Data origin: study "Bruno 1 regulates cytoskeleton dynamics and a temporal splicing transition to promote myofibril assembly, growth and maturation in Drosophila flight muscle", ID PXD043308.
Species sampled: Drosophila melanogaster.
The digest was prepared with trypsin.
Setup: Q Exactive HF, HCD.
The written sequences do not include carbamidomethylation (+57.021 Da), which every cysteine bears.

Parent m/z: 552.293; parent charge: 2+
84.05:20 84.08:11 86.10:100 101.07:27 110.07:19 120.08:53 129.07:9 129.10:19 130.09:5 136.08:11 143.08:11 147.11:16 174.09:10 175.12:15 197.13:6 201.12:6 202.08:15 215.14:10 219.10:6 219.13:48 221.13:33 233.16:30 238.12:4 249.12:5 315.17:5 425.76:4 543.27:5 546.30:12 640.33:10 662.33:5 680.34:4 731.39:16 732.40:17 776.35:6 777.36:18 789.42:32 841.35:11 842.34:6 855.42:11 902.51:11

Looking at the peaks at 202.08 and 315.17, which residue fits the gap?
The interval measures 113.09 and matches leucine or isoleucine (L/I), residue mass 113.08.

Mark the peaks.
- y1, 175.12
- y5, 546.30
- y7, 732.40
- y8, 789.42
- y9, 902.51
- b2, 202.08
- b3, 315.17
- a2, 174.09
- Imm-Q-NH3, 84.05
- Imm-L/I, 86.10
- Imm-Q, 101.07

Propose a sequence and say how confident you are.
NSLGSVQATAR (confidence 0.99)

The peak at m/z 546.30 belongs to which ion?
Peak m/z 546.30 -> y5: the last 5 residues (QATAR), charge 1+.

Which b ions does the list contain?
b2 and b3.